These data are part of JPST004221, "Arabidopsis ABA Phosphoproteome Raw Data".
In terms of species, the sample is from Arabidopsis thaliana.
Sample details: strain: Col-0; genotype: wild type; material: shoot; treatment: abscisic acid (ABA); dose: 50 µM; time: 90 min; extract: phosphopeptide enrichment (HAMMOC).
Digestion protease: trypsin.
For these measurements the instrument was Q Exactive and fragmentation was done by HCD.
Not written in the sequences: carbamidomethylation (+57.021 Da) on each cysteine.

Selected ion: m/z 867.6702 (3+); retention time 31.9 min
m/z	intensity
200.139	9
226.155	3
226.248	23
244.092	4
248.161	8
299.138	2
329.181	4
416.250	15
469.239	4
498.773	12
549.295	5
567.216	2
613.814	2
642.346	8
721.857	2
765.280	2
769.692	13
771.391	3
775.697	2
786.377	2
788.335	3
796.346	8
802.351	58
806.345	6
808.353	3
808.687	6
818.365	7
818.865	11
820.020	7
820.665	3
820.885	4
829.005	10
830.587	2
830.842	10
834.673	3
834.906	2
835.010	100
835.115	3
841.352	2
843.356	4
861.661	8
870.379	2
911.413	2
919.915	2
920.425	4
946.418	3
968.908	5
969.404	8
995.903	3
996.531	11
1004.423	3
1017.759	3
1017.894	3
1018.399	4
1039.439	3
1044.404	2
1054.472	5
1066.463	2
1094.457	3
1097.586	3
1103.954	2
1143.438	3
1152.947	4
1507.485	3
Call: AKES(+79.97)AS(+79.97)ES(+79.97)ESEETPKEPEPATK - 0.95
Elemental formula: C97H160N25O52P3
Precursor mass error: +1.2 ppm
Backbone bonds with an ion: 12 of 21
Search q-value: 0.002
Residues the ladder does not order: A1-K2, S4-A5, S6-S8, S10-E11, P14-K15, P17-E18, P19-A20, T21-K22
Fragment annotation:
835.010 precursor-98^3
416.250 y4
498.773 y9^2
996.531 y9
200.139 b2
642.346 y6
969.404 y17-98^2 M+1
861.661 precursor-18^3
248.161 y2
549.295 y10^2
968.908 y17-98^2
820.885 y15-98^2
1018.399 y17^2 M+1
329.181 b3
469.239 b5-98
226.155 int. PK
1097.586 y10
771.391 y7
1004.423 y18-98^2
1017.894 y17^2
1507.485 b13-98
786.377 y14^2
721.857 y13^2
613.814 y11^2
1044.404 b18-98^2
567.216 b5
765.280 b7-98